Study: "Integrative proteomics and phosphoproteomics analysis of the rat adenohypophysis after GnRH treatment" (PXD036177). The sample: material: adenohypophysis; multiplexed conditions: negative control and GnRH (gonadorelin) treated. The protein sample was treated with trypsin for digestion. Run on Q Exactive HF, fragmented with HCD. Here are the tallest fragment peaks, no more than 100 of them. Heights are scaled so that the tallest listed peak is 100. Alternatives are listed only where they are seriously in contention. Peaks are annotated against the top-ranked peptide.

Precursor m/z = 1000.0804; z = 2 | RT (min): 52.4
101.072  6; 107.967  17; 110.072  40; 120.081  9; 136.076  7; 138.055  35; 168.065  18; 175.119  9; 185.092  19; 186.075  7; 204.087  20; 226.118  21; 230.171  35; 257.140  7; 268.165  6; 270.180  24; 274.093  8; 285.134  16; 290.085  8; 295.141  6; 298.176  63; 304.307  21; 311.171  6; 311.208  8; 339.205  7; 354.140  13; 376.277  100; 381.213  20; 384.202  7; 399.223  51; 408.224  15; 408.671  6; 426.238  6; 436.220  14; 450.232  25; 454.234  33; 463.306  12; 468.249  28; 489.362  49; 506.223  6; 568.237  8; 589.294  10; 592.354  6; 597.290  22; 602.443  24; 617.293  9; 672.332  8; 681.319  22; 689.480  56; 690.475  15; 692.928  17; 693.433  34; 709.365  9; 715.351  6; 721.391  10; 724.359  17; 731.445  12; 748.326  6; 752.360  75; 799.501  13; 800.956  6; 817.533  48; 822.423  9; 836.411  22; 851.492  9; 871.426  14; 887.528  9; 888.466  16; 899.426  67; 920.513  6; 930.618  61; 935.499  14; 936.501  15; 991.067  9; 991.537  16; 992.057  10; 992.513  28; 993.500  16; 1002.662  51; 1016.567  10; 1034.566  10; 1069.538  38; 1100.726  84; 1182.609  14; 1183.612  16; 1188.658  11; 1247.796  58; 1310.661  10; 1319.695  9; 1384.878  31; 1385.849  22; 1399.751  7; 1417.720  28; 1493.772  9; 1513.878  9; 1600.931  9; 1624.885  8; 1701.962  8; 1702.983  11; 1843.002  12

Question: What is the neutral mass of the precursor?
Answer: It comes to 1998.146 Da, via (m/z − 1.00728) × 2.

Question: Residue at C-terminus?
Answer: K, lysine.

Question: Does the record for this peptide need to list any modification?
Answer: Yes. Reportable: acetylation on the N-terminus and a TMT 6/10/11-plex tag on K16.

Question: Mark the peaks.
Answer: 376.277 [y_1 +K[+229.1629]], 489.362 [y_2 +L], 602.443 [y_3 +L], 689.480 [y_4 +S], 817.533 [y_5 +Q], 930.618 [y_6 +L], 1100.726 [y_8 +VA], 1247.796 [y_9 +F], 692.928 [y_10^2 +H], 1513.878 [y_11 +E], 1600.931 [y_12 +S], 800.956 [y_12^2], 1701.962 [y_13 +T], 851.492 [y_13^2], 185.092 [b_2 +[+42.0106]-AA], 298.176 [b_3 +L], 399.223 [b_4 +T], 752.360 [b_7 +SEH], 899.426 [b_8 +F], 1069.538 [b_10 +VA], 1182.609 [b_11 +L], 1310.661 [b_12 +Q], 381.213 [b_4-H2O], 468.249 [b_5-H2O], 597.290 [b_6-H2O], 1493.772 [b_14-NH3], 270.180 [a_3], 724.359 [a_7], 871.426 [a_8], 991.067 [prec-H2O^2], 257.140 [int HF-CO], 285.134 [int HF], 354.140 [int SEH], 384.202 [int HFV], 101.072 [immonium Q], 110.072 [immonium H], 120.081 [immonium F], 230.171 [intact tag], 1183.612 [b_11 13C]

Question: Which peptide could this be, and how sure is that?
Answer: {"[+42.0106]-AALTSEHFVALQSLLK[+229.1629]": "99%"}

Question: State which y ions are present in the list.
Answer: y1, y2, y3, y4, y5, y6, y8, y9, y10, y11, y12 and y13.